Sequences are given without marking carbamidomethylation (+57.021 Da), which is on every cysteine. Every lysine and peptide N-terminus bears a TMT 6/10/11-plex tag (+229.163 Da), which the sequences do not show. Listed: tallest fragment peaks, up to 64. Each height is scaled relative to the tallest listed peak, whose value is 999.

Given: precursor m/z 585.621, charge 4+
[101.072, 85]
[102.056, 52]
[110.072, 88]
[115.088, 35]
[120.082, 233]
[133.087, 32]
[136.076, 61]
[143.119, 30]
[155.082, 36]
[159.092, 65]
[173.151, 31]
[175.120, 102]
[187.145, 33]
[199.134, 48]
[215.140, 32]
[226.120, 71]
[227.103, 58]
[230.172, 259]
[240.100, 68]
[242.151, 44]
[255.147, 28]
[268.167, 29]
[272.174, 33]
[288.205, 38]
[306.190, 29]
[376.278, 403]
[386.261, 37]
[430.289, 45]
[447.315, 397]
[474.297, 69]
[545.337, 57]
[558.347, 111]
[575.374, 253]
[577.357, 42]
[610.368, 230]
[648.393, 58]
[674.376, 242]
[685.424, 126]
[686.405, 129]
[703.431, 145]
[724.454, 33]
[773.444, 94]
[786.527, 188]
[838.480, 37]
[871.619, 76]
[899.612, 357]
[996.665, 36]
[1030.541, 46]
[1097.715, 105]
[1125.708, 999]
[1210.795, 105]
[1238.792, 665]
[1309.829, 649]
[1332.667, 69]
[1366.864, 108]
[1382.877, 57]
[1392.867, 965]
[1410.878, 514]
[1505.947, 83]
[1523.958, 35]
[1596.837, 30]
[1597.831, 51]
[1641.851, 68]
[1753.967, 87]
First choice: KAQLPEIATLLQQAK
Estimated confidence: 99%
Next best: none
PTMs: only the fixed ones | Chemical formula: C98[13C]12H190N23[15N]3O28 | Calculated mass: 2338.4557 Da | Matched intensity: 74% | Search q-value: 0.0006 | Precursor neutral mass: 2338.455 Da
Ions assigned: {"Q immonium": 101.072, "E immonium": 102.056, "TL-CO internal": 187.145, "TL internal": 215.140, "PE internal": 227.103, "intact tag": 230.172, "QL internal": 242.151, "y1": 376.278, "y2-NH3": 430.289, "y2": 447.315, "y3-NH3": 558.347, "y3": 575.374, "y4-H2O": 685.424, "y4-NH3": 686.405, "y4": 703.431, "b3": 786.527, "a4": 871.619, "b4": 899.612, "b5": 996.665, "a6": 1097.715, "b6": 1125.708, "a7": 1210.795, "b7": 1238.792, "b8": 1309.829, "a9": 1382.877, "b9-H2O": 1392.867, "b9": 1410.878, "b10-H2O": 1505.947, "b10": 1523.958}

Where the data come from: Source species: Cupriavidus necator H16. Cells lysed in urea or heated over a 30–100 °C gradient then lysed; tryptic digestion, TMT-10plex labelling for thermal profiling; nano-LC C18, 300 min gradient; Q Exactive positive mode, top-12 DDA HCD; MaxQuant search. Conditions of this sample: strain: H16; material: cells. The peptides result from digestion with trypsin. What were the spectra measured on? Q Exactive. Charge deconvolution was applied to those fragments whose charge was readable.